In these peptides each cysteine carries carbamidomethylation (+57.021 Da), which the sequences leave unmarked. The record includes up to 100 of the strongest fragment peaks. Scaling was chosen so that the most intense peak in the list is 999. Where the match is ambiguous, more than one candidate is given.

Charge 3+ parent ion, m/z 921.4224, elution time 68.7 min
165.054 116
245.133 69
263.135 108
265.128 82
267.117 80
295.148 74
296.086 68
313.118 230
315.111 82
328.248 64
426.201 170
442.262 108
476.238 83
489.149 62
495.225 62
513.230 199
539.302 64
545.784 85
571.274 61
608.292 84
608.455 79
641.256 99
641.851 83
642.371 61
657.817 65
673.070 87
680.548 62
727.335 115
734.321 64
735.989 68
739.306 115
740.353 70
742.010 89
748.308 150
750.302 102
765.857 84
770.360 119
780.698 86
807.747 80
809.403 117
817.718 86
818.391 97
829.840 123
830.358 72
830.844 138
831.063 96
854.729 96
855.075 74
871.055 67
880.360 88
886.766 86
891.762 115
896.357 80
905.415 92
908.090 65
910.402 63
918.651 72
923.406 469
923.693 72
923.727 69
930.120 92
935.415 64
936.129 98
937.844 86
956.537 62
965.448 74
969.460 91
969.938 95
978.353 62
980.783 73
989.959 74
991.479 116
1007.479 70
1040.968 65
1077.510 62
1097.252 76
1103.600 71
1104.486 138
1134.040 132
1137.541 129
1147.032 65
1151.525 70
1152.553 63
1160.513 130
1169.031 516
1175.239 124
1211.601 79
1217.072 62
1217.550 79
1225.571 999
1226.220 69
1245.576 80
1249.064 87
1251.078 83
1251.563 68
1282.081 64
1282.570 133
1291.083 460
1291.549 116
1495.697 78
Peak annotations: y2+ = 313.118, y8+ = 991.479, b2+ = 263.135, b3+ = 426.201, b4+ = 513.230, b9+ = 1007.479, b11+ = 1251.563, b13++ = 748.308, b14++ = 829.840, b20++ = 1169.031, b21++ = 1225.571, b22++ = 1291.083, b2-H2O+ = 245.133, b4-H2O+ = 495.225, b13-H2O++ = 739.306, b20-NH3++ = 1160.513, b21-NH3++ = 1217.072, b22-H2O++ = 1282.081, b22-NH3++ = 1282.570
Interpretation: VYYSPGPKDEDEDYIVDHTIIMY
Confidence: 99%
Could also be: none in contention
PTMs: none
Formula: C126H180N26O42S
Precursor mass error: -0.6 ppm
Matched intensity: 35%
Cleavages seen: 11 of 22
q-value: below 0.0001
Protein match: Protein SCO1 homolog, mitochondrial (SCO1, O75880)
Species: Homo sapiens
Residues the ladder does not order: V1-Y2, P5-D9, E10-D11, E12-D13, V16-I20

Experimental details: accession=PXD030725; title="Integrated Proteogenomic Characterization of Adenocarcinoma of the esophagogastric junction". Species of origin: Homo sapiens. Sample details: material: esophagogastric junction tissue. The proteins were cleaved with trypsin. Measured on autoflex.